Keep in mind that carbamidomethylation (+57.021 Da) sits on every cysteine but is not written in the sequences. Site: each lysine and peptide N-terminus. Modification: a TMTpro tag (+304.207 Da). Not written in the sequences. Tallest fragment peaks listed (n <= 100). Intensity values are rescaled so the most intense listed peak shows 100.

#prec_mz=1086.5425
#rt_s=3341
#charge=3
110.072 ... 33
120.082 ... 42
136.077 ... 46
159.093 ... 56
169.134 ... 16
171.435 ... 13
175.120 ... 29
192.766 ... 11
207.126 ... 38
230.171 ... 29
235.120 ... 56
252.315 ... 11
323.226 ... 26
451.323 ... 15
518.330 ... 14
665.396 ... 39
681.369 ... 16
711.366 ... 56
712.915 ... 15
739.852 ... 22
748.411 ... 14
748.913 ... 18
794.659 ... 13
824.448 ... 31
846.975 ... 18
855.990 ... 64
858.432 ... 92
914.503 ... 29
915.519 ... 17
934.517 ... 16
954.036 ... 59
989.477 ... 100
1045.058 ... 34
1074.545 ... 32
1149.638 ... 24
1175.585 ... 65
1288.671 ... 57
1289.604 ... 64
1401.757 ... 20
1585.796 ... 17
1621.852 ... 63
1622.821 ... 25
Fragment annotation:
y1 +R	175.12
y9	914.50
y10 +C	1074.55
y11 +T	1175.59
y12 +L	1288.67
y13 +I	1401.76
y15 +GY	1621.85
b3 +NYE	711.37
b4 +F	858.43
b5 +M	989.48
b7 +WN	1289.60
PH-CO internal	207.13
PH internal	235.12
imm. H	110.07
imm. F	120.08
imm. Y	136.08
imm. W	159.09
First choice: NYEFMWNPHLGYILTCPSNLGTGLR (prob. 0.90)
Modifications: only the fixed ones | Calculated mass: 3256.6123 Da | Error: -2.0 ppm | Intensity explained: 60% | Bonds covered: 11 of 24 | From protein: Creatine kinase B-type (Ckb, Q04447) | Residues the ladder does not order: N1-E3, W6-N7, P8-L10, G11-Y12, P17-L24

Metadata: Sample organism: Mus musculus. The enzyme used for digestion was trypsin. Instrument used: Orbitrap Fusion Lumos.